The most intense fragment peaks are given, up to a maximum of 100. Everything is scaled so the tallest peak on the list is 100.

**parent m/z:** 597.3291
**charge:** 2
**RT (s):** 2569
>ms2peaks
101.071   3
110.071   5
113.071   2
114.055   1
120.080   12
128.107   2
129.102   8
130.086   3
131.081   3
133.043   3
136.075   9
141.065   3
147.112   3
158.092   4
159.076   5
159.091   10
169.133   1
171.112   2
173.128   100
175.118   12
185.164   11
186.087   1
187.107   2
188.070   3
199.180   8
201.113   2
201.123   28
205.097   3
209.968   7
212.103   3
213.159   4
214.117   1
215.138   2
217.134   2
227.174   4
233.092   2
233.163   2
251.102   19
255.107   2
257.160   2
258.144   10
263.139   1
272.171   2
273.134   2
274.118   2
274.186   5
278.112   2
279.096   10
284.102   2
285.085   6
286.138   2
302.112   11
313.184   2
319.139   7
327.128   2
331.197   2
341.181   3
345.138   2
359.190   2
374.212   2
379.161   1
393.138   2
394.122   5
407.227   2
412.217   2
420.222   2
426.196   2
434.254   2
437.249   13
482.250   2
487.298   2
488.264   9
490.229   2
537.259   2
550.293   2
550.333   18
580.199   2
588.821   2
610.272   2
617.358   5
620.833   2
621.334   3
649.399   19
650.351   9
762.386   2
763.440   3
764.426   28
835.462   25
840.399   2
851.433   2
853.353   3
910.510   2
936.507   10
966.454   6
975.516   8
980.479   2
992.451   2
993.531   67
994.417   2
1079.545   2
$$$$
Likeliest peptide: SLGTADVIYVR, probability 99%
Modifications: none | Formula: C53H88N14O17 | Theoretical neutral mass: 1192.6452 Da | Precursor mass error: -1.3 ppm | Cleavages seen: 9 of 10 | Protein: THO complex subunit 4-like (LOC116299518, A0A6P8I7P6) | Precursor neutral mass: 1192.644 Da | Order not fixed by the main ion series: S1-L2
Fragment ions: y1 = 175.12, y2 = 274.19, y3 = 437.25, y4 = 550.33, y5 = 649.40, y6 = 764.43, y7 = 835.46, y8 = 936.51, y9 = 993.53, b2 = 201.12, b3 = 258.14, b4 = 359.19, y1-NH3 = 158.09, y2-NH3 = 257.16, y3-NH3 = 420.22, y9-H2O = 975.52, y9-H2O²⁺ = 488.26, b4-H2O = 341.18, b5-H2O = 412.22, a2 = 173.13, a4 = 331.20, int GT-CO = 131.08, int GT-H2O = 141.07, int GT = 159.08, int LG = 171.11, int VI-CO = 185.16, int VI = 213.16, int YV = 263.14, int ADV = 286.14, int GTAD = 345.14, Imm-Y = 136.08
Another precursor seems to contribute: GGGNFIYLAQR, 2+, precursor 598.32. Ions: y3 = 374.21, y4 = 487.30, y6 = 763.44, y7 = 910.51

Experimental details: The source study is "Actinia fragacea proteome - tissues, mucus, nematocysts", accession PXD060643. Origin (species): Actinia fragacea. SDT lysis with sonication (tissues homogenised), FASP with trypsin digestion, C18 desalting; nano-LC-MS/MS on PepMap C18 column, Q Exactive HF, positive mode, data-dependent top-15 acquisition. The protease used was trypsin. Instrument for these spectra: Q Exactive HF.